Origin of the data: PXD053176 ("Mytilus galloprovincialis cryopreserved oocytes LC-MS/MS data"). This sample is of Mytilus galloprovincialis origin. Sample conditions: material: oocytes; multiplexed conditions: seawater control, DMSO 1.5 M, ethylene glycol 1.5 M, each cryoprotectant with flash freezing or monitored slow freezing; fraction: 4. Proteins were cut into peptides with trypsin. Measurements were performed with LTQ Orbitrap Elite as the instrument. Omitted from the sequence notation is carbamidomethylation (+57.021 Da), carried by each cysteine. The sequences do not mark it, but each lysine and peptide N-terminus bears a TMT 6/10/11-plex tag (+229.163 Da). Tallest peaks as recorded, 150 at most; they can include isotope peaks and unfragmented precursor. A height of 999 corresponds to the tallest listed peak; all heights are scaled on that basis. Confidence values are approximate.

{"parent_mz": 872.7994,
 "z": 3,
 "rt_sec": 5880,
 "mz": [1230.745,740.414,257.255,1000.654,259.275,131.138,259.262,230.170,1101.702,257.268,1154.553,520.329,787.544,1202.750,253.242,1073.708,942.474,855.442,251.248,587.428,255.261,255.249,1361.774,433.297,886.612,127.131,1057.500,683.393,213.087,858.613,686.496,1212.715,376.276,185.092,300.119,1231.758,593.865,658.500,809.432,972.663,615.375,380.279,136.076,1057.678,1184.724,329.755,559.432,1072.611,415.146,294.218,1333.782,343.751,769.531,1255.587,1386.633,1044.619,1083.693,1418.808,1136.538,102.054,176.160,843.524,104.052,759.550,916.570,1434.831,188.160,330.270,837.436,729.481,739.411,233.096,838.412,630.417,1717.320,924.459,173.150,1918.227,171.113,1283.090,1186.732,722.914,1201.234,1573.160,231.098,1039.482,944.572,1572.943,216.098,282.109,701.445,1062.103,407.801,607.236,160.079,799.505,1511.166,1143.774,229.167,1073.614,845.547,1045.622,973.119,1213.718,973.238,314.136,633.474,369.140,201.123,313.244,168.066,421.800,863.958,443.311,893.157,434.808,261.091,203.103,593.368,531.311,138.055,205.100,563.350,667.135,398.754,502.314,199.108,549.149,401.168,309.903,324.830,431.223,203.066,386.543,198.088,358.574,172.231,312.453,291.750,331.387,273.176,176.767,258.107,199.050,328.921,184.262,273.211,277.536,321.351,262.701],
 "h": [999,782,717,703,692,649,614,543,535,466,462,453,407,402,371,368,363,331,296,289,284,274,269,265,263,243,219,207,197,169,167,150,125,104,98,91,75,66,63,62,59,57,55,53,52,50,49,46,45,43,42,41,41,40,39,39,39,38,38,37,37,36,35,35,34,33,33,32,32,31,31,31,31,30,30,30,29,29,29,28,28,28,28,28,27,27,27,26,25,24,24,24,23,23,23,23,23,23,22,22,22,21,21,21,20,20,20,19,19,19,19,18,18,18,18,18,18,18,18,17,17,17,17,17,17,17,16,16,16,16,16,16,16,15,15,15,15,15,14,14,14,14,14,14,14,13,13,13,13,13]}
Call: KVTVNTEMTPDSN[Deamidated]GYSGK
Conf.: 99%
Alternatives: none found
PTMs: deamidation on N13
Formula: C104[13C]12H189N24[15N]3O38S
Theoretical neutral mass: 2615.3721 Da
Mass error: +1.6 ppm
Intensity explained: 65%
Organism: Mytilus galloprovincialis
Neutral mass: 2615.376 Da
Order not shown by the fragments: none
Annotated peaks: 1230.75 [b7], 740.41 [y5], 1000.65 [b5], 131.14 [reporter ion], 230.17 [cleaved tag], 1101.70 [b6], 1154.55 [y9], 520.33 [y3], 787.54 [b3], 1202.75 [a7], 1073.71 [a6], 942.47 [y7], 855.44 [y6], 587.43 [b1], 1361.77 [b8], 433.30 [y2], 886.61 [b4], 127.13 [reporter ion], 1057.50 [y8], 683.39 [y4], 213.09 [internal PD], 858.61 [a4], 686.50 [b2], 376.28 [y1], 185.09 [internal PD-28], 300.12 [internal PDS], 1231.76 [b7 13C], 658.50 [a2], 972.66 [a5], 136.08 [immonium Y], 559.43 [a1], 415.15 [internal PDSN[Deamidated]], 294.22 [b1^2], 343.75 [b2^2], 769.53 [b3-18], 1386.63 [y11], 1083.69 [b6-18], 1136.54 [y9-18], 102.05 [immonium E], 104.05 [immonium M], 759.55 [a3], 837.44 [y6-18], 233.10 [internal MT], 838.41 [y6-17], 924.46 [y7-18], 171.11 [internal TP-28], 722.91 [b9-18^2], 231.10 [internal TE], 1039.48 [y8-18], 216.10 [internal NT], 282.11 [internal PDS-18], 314.14 [internal TPD], 201.12 [internal VT], 434.81 [b4-18^2], 261.09 [internal EM], 203.10 [internal TE-28], 205.10 [internal MT-28], 502.31 [y3-18], 199.11 [internal TP], 401.17 [internal TPDS], 203.07 [internal DS], 198.09 [internal NT-18]